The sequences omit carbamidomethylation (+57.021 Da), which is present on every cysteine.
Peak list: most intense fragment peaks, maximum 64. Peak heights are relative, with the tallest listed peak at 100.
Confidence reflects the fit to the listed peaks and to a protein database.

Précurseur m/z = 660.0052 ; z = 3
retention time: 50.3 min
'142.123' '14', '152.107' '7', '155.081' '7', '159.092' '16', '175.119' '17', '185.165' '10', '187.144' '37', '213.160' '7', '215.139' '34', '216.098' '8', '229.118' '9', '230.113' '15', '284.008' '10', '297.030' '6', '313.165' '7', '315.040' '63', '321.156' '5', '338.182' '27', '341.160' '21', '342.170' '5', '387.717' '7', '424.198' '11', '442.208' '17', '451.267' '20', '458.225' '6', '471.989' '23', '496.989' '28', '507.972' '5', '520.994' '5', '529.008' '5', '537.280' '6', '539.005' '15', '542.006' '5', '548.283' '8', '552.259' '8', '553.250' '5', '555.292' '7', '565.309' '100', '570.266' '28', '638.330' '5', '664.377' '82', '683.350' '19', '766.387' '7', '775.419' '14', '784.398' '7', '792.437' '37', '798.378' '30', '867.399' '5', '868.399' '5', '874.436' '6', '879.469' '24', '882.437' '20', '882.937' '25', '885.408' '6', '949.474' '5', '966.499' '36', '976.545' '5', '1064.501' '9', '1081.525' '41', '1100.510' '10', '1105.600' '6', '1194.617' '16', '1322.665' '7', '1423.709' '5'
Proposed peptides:
1. LTPGWTQLDSSQVNLYR: confident, 99%
Modified residues: none
Calculated mass: 1976.9956 Da
Share of listed intensity explained: 69%
Bond coverage: 13 of 16
Protein match: Zinc finger protein with KRAB and SCAN domains 4 (ZKSCAN4, Q969J2)
Organism: Homo sapiens
Neutral mass: 1976.994 Da
Peak labels:
'142.123' '14' "?", '152.107' '7' "?", '155.081' '7' "internal PG", '159.092' '16' "Imm-W", '175.119' '17' "y1", '185.165' '10' "?", '187.144' '37' "a2", '213.160' '7' "?", '215.139' '34' "b2", '216.098' '8' "internal SQ", '229.118' '9' "internal LD", '230.113' '15' "internal TQ", '284.008' '10' "?", '297.030' '6' "?", '313.165' '7' "?", '315.040' '63' "?", '321.156' '5' "y2-NH3", '338.182' '27' "y2", '341.160' '21' "internal PGW", '342.170' '5' "?", '387.717' '7' "?", '424.198' '11' "?", '442.208' '17' "internal TPGW", '451.267' '20' "y3", '458.225' '6' "internal TQLD", '471.989' '23' "?", '496.989' '28' "?", '507.972' '5' "?", '520.994' '5' "?", '529.008' '5' "?", '537.280' '6' "b5-H2O", '539.005' '15' "?", '542.006' '5' "?", '548.283' '8' "y4-NH3", '552.259' '8' "?", '553.250' '5' "?", '555.292' '7' "b5", '565.309' '100' "y4", '570.266' '28' "internal PGWTQ", '638.330' '5' "b6-H2O", '664.377' '82' "y5", '683.350' '19' "internal PGWTQL", '766.387' '7' "b7-H2O", '775.419' '14' "?", '784.398' '7' "b7", '792.437' '37' "y6", '798.378' '30' "?", '867.399' '5' "?", '868.399' '5' "?", '874.436' '6' "?", '879.469' '24' "y7", '882.437' '20' "y15++", '882.937' '25' "y15++ iso1", '885.408' '6' "?", '949.474' '5' "y8-NH3", '966.499' '36' "y8", '976.545' '5' "?", '1064.501' '9' "y9-NH3", '1081.525' '41' "y9", '1100.510' '10' "?", '1105.600' '6' "?", '1194.617' '16' "y10", '1322.665' '7' "y11", '1423.709' '5' "y12"

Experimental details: The specimen is from Homo sapiens. MS/MS fragmentation: HCD.